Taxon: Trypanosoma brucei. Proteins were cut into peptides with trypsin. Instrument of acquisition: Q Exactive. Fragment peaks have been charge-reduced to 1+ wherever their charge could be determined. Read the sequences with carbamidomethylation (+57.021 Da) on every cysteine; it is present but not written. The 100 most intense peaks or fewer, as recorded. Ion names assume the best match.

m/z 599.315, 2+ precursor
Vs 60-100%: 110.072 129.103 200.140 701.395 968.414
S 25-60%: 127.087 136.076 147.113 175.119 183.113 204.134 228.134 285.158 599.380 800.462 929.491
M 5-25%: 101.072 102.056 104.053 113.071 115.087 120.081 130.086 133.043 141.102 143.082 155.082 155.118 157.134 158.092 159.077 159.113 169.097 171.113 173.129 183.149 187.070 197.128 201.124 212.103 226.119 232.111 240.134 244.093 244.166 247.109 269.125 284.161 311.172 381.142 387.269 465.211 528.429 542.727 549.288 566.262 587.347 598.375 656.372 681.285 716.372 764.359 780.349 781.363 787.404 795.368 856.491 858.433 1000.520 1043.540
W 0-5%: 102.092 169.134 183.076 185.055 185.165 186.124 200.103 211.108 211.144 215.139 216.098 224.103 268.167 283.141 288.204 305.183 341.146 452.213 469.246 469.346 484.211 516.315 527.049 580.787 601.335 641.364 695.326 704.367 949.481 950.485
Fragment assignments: y6 701.395, y7 800.462, y1 175.119, a2 127.087, int(VNA) 285.158, b2 155.082, y9 1043.540, y5 587.347, y1-NH3 158.092, immonium E 102.056, b3 269.125, y3 387.269, b4-NH3 381.142, y2 288.204, int(PNE) 341.146, y4 516.315
Putative peptide: GPNEVNAEVIR
Assignment confidence: 99%
Close rivals: none
Formula: C50H84N16O18
Intensity explained: 22%
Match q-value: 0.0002
Organism: Trypanosoma brucei
Residues the ladder does not order: G1-P2